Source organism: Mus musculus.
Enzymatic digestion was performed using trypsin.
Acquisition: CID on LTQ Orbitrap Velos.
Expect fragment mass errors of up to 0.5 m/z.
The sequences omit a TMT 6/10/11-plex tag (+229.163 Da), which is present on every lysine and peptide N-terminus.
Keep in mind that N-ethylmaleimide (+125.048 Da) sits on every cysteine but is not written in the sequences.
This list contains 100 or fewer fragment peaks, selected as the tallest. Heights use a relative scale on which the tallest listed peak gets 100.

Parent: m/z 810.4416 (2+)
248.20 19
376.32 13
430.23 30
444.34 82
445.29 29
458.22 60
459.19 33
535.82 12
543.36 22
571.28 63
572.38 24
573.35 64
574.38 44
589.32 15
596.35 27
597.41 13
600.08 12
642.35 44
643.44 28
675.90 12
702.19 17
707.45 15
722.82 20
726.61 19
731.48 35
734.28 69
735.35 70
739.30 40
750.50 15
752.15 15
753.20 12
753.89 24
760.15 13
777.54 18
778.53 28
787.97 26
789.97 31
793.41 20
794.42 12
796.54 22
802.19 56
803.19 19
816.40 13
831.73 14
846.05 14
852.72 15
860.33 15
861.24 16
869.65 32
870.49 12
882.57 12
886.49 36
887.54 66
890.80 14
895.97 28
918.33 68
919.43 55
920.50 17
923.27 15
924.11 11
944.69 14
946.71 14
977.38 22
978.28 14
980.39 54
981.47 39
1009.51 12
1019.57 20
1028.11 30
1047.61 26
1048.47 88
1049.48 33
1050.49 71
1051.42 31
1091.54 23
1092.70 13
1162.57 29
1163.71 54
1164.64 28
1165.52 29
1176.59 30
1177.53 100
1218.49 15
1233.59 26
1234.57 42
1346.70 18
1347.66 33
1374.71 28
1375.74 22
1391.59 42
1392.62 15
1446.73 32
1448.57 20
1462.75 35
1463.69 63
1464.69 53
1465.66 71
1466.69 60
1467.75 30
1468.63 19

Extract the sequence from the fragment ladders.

The precursor appears at m/z 810.4416 with charge 2+; its neutral mass is 1618.869 Da.

Start at 19.018 (water plus a proton) and follow the y series from the C-terminus:
y? 444.34: +425.32 = a gap of unknown composition
y? 573.35: +129.01 = E
y? 702.19: +128.84 = E
y? 886.49: +184.30 = a mass that would fit A + L/I, or P + S
y? 1162.57: +276.08 = a mass that would fit E + F, or E + M(+15.99), or L/I + Y
Difference between MH+ and the last y ion: 457.31 = C(+125.05) with the terminal +229.16

b series, N-terminal residue first, counted from a proton (1.007):
b1 458.22: +457.21 = C(+125.05) with the terminal +229.16
b2 571.28: +113.06 = L/I
b3 734.28: +163.00 = Y
b5 918.33: +184.05 = a mass that would fit A + L/I, or P + S
b6 1047.61: +129.28 = E
b7 1176.59: +128.98 = E
b8 1233.59: +57.00 = G
b9 1346.70: +113.11 = L/I
Interval from the last b ion to the full peptide (MH+ less H2O): 255.17 = a mass that would fit R + V

These steps get as far as CLY<gap 184.05>EEGL<gap 255.17>, leaving the gaps open. L stands for leucine or isoleucine, which have the same mass.

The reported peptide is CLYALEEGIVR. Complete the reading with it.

AL weighs 184.121, for the gap of 184.05.
VR weighs 255.170, for the gap of 255.17.
Calculated mass 1618.859 Da; observed 1618.869 Da.

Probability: 0.99
Explained peaks: y4 (444.34), b3 (734.28), b5 (918.33), y5 (573.35), b2 (571.28), b1 (458.22), y8 (886.49), a1 (430.23), b7 (1176.59), y10 (1162.57), y4 iso1 (445.29), b8 (1233.59), b6 (1047.61), b2 iso1 (572.38), a2 (543.36), b9 (1346.70), a4 (777.54), y6 (702.19)